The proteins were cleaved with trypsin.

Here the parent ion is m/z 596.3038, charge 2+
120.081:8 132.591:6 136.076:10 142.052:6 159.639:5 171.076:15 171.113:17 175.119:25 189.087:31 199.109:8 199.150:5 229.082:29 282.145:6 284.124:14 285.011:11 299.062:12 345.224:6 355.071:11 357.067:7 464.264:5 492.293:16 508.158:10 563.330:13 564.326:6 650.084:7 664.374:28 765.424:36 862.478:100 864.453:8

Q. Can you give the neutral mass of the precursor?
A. Neutral mass = 2 × (m/z − 1.00728) = 1190.593 Da.

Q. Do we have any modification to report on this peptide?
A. Yes. Modification list: acetylation on the N-terminus.

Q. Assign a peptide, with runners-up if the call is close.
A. (+42.01)-ADTPTTAFAVR
Probability correct: 0.99
Not ruled out: none in contention

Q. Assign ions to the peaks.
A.
* 862.478 = y8
* 765.424 = y7
* 229.082 = b2
* 664.374 = y6
* 175.119 = y1
* 171.113 = AV internal
* 492.293 = y4
* 563.330 = y5
* 120.081 = immonium F
* 199.109 = TP internal
* 345.224 = y3

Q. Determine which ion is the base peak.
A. The peak at m/z 862.478 is assigned to y8, which represents the last 8 residues (PTTAFAVR), charge 1+.